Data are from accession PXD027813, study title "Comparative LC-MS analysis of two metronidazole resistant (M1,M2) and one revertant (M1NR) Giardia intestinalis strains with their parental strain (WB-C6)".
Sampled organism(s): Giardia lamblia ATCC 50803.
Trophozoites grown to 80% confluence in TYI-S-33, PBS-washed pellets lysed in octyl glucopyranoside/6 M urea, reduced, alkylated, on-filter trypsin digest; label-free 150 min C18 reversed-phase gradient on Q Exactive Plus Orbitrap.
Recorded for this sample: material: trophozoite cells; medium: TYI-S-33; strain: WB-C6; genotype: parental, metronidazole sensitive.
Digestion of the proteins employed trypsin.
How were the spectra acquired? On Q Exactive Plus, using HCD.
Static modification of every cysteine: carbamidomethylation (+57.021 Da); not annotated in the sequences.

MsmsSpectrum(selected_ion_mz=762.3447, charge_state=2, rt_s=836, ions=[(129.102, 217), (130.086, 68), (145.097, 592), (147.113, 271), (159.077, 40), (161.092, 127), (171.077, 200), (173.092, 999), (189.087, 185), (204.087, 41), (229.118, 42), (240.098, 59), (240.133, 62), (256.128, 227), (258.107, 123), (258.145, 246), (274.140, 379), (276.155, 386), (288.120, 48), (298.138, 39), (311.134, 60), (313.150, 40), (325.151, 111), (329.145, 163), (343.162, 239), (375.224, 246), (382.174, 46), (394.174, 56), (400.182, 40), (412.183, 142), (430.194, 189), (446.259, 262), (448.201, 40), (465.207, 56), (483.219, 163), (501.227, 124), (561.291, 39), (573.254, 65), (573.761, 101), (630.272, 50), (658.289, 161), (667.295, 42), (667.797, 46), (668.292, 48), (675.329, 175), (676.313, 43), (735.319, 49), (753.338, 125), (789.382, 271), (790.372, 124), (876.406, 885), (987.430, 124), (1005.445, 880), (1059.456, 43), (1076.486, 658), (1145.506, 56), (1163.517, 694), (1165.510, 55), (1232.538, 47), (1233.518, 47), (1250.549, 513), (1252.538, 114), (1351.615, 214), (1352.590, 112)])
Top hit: TATSSAESNNDAVEK
Estimated confidence: 99%
Runners-up: none close
Molecular formula: C59H98N18O29 | Monoisotopic mass: 1522.6747 Da | Error: +0.1 ppm | Share of listed intensity explained: 84% | Cleavages seen: 13 of 14 | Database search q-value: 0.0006 | Source protein: non-specific serine/threonine protein kinase (GL50803_008445, A8BXP9) | Species: Giardia intestinalis | Observed mass: 1522.675 Da | Termini: one end was not made by the enzyme | Residues whose order the peaks leave open: T1-A2
Marked peaks: y1 at 147.113, y2 at 276.155, y3 at 375.224, y4 at 446.259, y5 at 561.291, y6 at 675.329, y7 at 789.382, y8 at 876.406, y9 at 1005.445, y10 at 1076.486, y11 at 1163.517, y12 at 1250.549, y13 at 1351.615, y13++ at 676.313, b2 at 173.092, b3 at 274.140, b5 at 448.201, b8 at 735.319, y1-H2O at 129.102, y1-NH3 at 130.086, y2-H2O at 258.145, y9-H2O at 987.430, y10-NH3 at 1059.456, y11-H2O at 1145.506, y11-H2O++ at 573.254, y12-H2O at 1232.538, y12-NH3 at 1233.518, y13-H2O++ at 667.295, y13-NH3++ at 667.797, b3-H2O at 256.128, b4-H2O at 343.162, b5-H2O at 430.194, b6-H2O at 501.227, b7-H2O at 630.272, a2 at 145.097, precursor-H2O++ at 753.338, internal SA at 159.077, internal TS-CO at 161.092, internal TS-H2O at 171.077, internal TS at 189.087, internal VE at 229.118, internal SAE at 288.120, internal NDAV at 400.182